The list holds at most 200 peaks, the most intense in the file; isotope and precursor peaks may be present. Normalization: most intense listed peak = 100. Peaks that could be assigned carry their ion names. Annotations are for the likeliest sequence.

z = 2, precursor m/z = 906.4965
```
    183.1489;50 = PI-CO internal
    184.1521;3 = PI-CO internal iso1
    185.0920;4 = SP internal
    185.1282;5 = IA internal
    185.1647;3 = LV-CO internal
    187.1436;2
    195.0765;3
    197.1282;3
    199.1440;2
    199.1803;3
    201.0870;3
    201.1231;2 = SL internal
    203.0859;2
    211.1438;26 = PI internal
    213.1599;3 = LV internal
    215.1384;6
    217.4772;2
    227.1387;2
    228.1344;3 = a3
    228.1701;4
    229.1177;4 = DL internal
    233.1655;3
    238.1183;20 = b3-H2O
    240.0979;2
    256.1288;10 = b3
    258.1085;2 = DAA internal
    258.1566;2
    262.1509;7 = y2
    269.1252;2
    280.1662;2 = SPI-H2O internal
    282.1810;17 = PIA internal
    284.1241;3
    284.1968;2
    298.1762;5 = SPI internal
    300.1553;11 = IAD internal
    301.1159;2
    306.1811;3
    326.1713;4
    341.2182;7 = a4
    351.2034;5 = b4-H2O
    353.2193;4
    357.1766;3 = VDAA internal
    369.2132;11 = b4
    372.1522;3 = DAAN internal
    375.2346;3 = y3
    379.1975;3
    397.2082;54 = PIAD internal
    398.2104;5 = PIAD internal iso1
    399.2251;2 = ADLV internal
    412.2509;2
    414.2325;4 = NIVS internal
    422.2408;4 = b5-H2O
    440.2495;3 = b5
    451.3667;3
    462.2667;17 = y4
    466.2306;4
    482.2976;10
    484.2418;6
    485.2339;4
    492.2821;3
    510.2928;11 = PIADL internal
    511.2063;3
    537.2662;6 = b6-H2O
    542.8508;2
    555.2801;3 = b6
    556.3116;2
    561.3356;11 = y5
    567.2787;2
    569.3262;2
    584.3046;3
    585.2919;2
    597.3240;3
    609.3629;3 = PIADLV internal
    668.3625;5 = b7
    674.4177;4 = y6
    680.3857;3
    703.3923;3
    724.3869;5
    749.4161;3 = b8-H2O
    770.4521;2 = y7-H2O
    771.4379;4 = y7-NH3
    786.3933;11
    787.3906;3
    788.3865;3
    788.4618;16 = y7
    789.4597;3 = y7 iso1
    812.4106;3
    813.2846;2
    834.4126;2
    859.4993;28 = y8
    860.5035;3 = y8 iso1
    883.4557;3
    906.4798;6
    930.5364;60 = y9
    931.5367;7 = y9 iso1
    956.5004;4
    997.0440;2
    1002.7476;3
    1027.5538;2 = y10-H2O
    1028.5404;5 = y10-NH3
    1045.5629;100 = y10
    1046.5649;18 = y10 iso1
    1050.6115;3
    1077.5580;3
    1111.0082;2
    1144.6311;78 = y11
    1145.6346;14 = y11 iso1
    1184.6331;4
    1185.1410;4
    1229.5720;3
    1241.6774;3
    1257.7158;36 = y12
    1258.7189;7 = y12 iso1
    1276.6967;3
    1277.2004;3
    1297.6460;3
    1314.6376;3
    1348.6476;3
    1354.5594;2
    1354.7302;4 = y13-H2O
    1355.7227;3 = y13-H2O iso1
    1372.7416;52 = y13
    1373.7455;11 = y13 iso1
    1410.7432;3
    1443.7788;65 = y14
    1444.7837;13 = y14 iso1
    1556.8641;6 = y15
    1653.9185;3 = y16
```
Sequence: ASPIADLVDAANIVSLSR (prob. 99%)
Mods: none | Precursor error: -0.2 ppm | Share of listed intensity explained: 81% | Protein: Ribonuclease Y (rny, Q8KEF5) | Protein positions: 416-433 | Protein's organism: Chlorobaculum tepidum | Order not fixed by the main ion series: A1-S2, S17-R18

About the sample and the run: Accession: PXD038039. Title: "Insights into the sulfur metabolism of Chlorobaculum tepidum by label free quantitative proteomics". Source species: Chlorobaculum tepidum TLS. Sample conditions: material: whole cell lysate; time: 20 hours post incubation. Proteolysis was carried out with trypsin. The spectra were recorded with HCD fragmentation.